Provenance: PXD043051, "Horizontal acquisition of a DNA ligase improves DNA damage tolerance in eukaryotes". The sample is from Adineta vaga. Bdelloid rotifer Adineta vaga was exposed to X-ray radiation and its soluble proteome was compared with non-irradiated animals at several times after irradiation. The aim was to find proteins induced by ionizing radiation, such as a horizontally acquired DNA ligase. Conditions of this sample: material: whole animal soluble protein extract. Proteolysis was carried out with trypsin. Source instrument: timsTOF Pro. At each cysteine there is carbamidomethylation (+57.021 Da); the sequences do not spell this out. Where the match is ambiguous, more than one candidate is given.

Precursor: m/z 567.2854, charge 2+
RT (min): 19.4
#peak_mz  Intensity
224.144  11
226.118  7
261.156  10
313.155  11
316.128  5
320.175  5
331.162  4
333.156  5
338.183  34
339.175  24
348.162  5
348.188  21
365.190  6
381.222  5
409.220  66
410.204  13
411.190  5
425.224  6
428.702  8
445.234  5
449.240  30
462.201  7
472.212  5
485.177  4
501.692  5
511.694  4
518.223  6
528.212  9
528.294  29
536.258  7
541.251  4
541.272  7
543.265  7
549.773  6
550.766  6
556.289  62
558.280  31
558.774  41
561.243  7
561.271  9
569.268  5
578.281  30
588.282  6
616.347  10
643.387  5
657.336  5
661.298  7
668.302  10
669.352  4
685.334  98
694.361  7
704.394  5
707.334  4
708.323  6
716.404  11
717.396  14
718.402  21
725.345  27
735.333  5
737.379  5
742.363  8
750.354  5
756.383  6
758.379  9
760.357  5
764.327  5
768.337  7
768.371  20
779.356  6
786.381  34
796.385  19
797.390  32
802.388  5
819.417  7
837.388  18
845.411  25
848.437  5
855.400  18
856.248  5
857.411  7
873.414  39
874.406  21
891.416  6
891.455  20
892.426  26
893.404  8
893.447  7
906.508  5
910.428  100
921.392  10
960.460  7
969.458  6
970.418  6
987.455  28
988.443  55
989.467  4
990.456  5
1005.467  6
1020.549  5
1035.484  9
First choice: no reliable match
Measured neutral mass: 1132.556 Da